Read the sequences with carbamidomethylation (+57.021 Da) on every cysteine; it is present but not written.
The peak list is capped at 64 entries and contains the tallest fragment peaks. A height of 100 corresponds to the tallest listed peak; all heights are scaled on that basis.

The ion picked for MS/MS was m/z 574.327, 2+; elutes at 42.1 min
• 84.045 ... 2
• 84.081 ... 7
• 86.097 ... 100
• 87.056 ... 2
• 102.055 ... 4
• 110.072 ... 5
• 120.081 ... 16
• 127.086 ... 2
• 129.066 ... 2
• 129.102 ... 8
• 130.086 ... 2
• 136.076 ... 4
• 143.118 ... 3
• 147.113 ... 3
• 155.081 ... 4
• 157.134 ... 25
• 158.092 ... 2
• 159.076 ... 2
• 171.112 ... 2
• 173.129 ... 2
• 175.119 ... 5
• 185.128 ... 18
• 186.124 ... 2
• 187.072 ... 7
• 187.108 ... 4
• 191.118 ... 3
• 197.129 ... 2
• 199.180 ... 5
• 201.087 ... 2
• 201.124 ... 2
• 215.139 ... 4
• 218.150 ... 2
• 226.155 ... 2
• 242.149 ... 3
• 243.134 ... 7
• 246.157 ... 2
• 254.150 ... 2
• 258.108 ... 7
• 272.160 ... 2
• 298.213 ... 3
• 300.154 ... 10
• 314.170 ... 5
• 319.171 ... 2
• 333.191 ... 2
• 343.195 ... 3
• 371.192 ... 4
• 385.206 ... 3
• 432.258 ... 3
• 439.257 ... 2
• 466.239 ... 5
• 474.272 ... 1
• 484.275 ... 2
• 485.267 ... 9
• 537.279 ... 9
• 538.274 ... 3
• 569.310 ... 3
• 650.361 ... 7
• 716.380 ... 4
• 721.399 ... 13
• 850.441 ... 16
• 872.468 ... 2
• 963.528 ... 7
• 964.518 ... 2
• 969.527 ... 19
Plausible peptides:
1. ALIEAIAFGSR	near certain, 99%
Elemental formula: C52H86N14O15
Theoretical neutral mass: 1146.6397 Da
Explained intensity: 62%
Source protein: Ribulokinase (araB, E6MHY2)
Protein positions: 416-426
Residues whose order the peaks leave open: A1-L2, G9-S10
Matched peaks:
  84.05 Imm-E-18
  86.10 Imm-L/I
  102.06 Imm-E
  120.08 Imm-F
  157.13 a2
  158.09 y1-17
  175.12 y1
  185.13 b2
  201.09 int EA
  215.14 int IE-28
  243.13 int IE
  298.21 b3
  314.17 int IEA
  319.17 y3
  385.21 int EAIA
  466.24 y4
  537.28 y5
  650.36 y6
  721.40 y7
  850.44 y8
  963.53 y9

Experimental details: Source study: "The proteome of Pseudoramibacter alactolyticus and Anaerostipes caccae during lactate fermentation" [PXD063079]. Species in the dataset: Anaerostipes caccae and Pseudoramibacter alactolyticus. Proteomics of the chain-elongating bacteria Pseudoramibacter alactolyticus and Anaerostipes caccae grown on lactate with added acetate. For P. alactolyticus, the effect of leaving out acetate on the soluble proteome was also tested by comparing cultures grown on lactate with and without acetate. Experimental condition: material: cells; time: mid-exponential phase. The enzyme used for digestion was trypsin. Data were collected with HCD fragmentation on Q Exactive.